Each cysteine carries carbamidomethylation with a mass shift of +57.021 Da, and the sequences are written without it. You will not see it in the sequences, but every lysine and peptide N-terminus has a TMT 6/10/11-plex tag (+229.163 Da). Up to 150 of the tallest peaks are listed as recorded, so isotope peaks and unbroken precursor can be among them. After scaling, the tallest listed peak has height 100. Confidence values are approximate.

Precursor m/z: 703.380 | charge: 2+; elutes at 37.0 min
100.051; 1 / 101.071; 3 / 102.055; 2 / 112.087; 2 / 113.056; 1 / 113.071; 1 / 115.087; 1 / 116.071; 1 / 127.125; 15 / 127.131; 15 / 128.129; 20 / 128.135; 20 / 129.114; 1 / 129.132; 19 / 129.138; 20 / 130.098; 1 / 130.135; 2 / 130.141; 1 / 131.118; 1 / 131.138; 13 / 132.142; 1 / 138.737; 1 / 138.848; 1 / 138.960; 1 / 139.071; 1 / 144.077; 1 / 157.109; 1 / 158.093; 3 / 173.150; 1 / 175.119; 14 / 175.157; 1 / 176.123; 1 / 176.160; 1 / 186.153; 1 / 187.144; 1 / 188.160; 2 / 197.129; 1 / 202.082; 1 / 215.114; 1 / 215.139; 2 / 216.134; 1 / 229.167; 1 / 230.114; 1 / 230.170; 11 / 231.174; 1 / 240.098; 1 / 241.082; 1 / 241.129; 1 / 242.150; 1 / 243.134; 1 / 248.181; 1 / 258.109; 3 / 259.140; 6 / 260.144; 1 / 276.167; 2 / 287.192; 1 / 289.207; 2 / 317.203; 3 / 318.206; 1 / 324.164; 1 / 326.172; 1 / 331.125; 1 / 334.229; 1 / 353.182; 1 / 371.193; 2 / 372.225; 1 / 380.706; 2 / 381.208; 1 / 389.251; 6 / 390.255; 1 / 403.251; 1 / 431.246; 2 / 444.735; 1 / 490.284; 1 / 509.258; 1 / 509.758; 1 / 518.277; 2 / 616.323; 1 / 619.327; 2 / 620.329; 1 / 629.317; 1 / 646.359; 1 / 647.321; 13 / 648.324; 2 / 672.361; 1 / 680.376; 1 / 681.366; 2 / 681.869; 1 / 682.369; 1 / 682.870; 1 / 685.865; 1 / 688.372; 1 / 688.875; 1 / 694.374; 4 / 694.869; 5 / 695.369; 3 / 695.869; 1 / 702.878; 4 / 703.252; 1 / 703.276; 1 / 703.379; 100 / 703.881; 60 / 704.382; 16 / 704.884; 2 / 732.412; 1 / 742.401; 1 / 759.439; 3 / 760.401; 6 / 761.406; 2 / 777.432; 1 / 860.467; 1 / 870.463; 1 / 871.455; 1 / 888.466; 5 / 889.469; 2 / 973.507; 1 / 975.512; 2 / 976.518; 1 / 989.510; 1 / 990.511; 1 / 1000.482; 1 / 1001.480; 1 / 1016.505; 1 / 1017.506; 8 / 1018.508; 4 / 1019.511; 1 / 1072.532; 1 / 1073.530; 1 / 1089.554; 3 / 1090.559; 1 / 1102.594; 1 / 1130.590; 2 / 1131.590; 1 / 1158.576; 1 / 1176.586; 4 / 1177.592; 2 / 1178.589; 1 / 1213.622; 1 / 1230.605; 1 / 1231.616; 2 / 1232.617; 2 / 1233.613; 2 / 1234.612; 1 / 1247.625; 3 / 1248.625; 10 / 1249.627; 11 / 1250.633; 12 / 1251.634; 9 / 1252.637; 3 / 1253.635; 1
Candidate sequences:
#1 SNSEIQEITR (firm)
Mods: only the fixed ones | Theoretical neutral mass: 1404.7412 Da | Bonds covered: 9 of 9 | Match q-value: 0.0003 | Source protein: Annexin (ANXA11, A0A669B9A7) | Taxon: Oreochromis niloticus | Order not fixed by the main ion series: none
Annotated peaks: 101.071 (imm Q) | 102.055 (imm E) | 112.087 (imm R-NH3) | 127.125 (reporter ion) | 127.131 (reporter ion) | 128.129 (reporter ion) | 128.135 (reporter ion) | 129.114 (imm R) | 129.132 (reporter ion) | 129.138 (reporter ion) | 130.135 (reporter ion) | 130.141 (reporter ion) | 131.138 (reporter ion) | 132.142 (reporter ion isotope) | 157.109 (y1-H2O) | 158.093 (y1-NH3) | 175.119 (y1) | 176.123 (y1 isotope) | 187.144 (IT-CO internal) | 197.129 (IT-H2O internal) | 202.082 (NS internal) | 215.139 (IT internal) | 230.114 (QE-CO internal) | 230.170 (tag ion) | 231.174 (tag ion isotope) | 240.098 (QE-H2O internal) | 242.150 (IQ internal) | 243.134 (EI internal) | 258.109 (QE internal) | 259.140 (y2-NH3) | 260.144 (y2-NH3 isotope) | 276.167 (y2) | 289.207 (a1) | 317.203 (b1) | 318.206 (b1 isotope) | 331.125 (NSE internal) | 353.182 (EIQ-H2O internal) | 371.193 (EIQ internal) | 372.225 (y3-NH3) | 389.251 (y3) | 390.255 (y3 isotope) | 403.251 (a2) | 431.246 (b2) | 490.284 (a3) | 518.277 (b3) | 619.327 (a4) | 620.329 (a4 isotope) | 647.321 (b4) | 648.324 (b4 isotope) | 694.374 (prec-H2O++) | 694.869 (prec-NH3++) | 695.369 (prec-NH3++ isotope) | 695.869 (prec-NH3++ 2nd isotope) | 703.379 (prec++) | 703.881 (prec++ isotope) | 704.382 (prec++ 2nd isotope) | 704.884 (prec++ 3rd isotope) | 732.412 (a5) | 742.401 (b5-H2O) | 759.439 (y6) | 760.401 (b5) | 761.406 (b5 isotope) | 860.467 (a6) | 871.455 (y7-NH3) | 888.466 (b6) | 889.469 (b6 isotope) | 975.512 (y8) | 976.518 (y8 isotope) | 989.510 (a7) | 990.511 (a7 isotope) | 1000.482 (b7-NH3) | 1001.480 (b7-NH3 isotope) | 1017.506 (b7) | 1018.508 (b7 isotope) | 1019.511 (b7 2nd isotope) | 1072.532 (y9-NH3) | 1073.530 (y9-NH3 isotope) | 1089.554 (y9) | 1090.559 (y9 isotope) | 1102.594 (a8) | 1130.590 (b8) | 1131.590 (b8 isotope) | 1213.622 (b9-H2O)

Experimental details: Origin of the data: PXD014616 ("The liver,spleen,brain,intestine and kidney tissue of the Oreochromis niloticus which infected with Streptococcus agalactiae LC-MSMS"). Taxonomy: Oreochromis niloticus niloticus. Conditions of this sample: fraction: 5. Protease: trypsin. Instrument = Q Exactive; fragmentation = HCD.